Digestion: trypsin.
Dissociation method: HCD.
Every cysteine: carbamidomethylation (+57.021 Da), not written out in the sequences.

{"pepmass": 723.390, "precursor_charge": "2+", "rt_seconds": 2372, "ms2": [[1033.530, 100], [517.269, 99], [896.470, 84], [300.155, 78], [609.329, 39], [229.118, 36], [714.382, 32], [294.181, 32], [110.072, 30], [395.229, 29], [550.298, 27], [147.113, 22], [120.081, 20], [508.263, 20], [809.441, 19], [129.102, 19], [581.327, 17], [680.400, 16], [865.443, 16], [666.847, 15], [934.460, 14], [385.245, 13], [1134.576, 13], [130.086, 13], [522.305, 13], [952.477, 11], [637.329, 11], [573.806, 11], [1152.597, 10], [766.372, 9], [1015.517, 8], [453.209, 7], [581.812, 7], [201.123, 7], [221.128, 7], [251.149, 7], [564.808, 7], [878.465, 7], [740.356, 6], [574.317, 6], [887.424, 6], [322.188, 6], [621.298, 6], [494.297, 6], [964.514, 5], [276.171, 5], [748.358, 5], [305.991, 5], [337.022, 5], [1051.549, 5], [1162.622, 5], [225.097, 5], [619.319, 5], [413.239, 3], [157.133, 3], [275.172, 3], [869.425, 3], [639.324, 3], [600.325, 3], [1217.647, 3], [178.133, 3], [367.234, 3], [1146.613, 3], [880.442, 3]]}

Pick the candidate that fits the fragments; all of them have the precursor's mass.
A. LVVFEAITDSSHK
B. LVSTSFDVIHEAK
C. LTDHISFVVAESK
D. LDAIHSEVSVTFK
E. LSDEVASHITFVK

Choice D (LDAIHSEVSVTFK). Matched b and y ion counts: 2 for A, 3 for B, 2 for C, 25 for D and 5 for E.

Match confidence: 0.90
Assigned peaks: 110.07 immonium H | 120.08 immonium F | 129.10 y1-18 | 130.09 y1-17 | 147.11 y1 | 201.12 a2 | 225.10 int(HS) | 229.12 b2 | 251.15 int(IH) | 276.17 y2-18 | 294.18 y2 | 300.16 b3 | 322.19 int(AIH) | 385.25 a4 | 395.23 y3 | 413.24 b4 | 453.21 int(HSEV) | 494.30 y4 | 508.26 y9-18(2+) | 517.27 y9(2+) | 522.31 a5 | 550.30 b5 | 564.81 y10-18(2+) | 573.81 y10(2+) | 581.33 y5 | 600.33 y11-18(2+) | 609.33 y11(2+) | 619.32 b6-18 | 637.33 b6 | 666.85 y12(2+) | 680.40 y6 | 714.38 p-18(2+) | 748.36 b7-18 | 766.37 b7 | 809.44 y7 | 865.44 b8 | 878.47 y8-18 | 896.47 y8 | 934.46 b9-18 | 952.48 b9 | 1015.52 y9-18 | 1033.53 y9 | 1051.55 b10 | 1134.58 b11-18 | 1146.61 y10 | 1152.60 b11 | 1217.65 y11